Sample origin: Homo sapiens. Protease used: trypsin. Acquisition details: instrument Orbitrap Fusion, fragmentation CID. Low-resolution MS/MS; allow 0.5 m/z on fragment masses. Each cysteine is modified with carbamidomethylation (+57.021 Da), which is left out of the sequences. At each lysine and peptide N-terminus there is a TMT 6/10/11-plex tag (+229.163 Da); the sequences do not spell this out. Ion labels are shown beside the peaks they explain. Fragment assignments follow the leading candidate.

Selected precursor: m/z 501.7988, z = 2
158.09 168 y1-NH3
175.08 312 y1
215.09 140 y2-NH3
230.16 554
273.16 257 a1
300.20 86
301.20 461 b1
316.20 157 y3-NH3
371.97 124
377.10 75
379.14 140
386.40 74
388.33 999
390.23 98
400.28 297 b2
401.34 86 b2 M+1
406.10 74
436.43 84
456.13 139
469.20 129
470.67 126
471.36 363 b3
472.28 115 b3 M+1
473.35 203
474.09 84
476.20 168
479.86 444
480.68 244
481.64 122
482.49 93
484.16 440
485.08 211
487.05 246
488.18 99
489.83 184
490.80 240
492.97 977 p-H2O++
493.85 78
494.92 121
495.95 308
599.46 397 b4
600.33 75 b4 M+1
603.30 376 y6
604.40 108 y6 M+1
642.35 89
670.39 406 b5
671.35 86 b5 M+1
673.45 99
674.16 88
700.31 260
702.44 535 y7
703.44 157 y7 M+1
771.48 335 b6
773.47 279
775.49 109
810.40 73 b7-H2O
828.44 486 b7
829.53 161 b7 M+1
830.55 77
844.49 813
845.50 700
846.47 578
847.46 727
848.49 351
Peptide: AVAQATGR - 0.99
PTMs: only the fixed ones
Molecular formula: C39[13C]4H76N13[15N]O13
Calculated monoisotopic mass: 1001.5821 Da
Backbone bonds with an ion: 7 of 7
From protein: DNA ligase 1 (LIG1, P18858)
Residues: 357-364
Observed mass: 1001.583 Da
Residues whose order the peaks leave open: none